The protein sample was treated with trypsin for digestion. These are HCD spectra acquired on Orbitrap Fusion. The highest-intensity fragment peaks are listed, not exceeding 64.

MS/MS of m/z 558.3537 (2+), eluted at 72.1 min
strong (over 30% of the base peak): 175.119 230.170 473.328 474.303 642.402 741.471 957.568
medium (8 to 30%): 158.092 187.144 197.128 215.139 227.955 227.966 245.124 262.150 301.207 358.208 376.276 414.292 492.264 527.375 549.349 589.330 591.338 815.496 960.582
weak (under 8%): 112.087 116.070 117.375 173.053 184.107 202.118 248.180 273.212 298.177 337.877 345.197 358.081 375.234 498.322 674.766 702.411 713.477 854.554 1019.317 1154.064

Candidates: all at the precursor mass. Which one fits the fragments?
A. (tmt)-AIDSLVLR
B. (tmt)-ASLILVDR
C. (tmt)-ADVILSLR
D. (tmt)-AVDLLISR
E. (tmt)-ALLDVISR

E fits best. The counts of b and y ions that match are 5 for A, 3 for B, 5 for C, 7 for D and 13 for E.

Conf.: almost certain, 99%
Matched peaks:
112.087  immonium R-NH3
158.092  y1-NH3
175.119  y1
230.170  whole tag
245.124  y2-NH3
262.150  y2
273.212  a1
301.207  b1
358.208  y3-NH3
375.234  y3
414.292  b2
474.303  y4
527.375  b3
549.349  precursor-H2O^2+
589.330  y5
642.402  b4
702.411  y6
713.477  a5
741.471  b5
815.496  y7
854.554  b6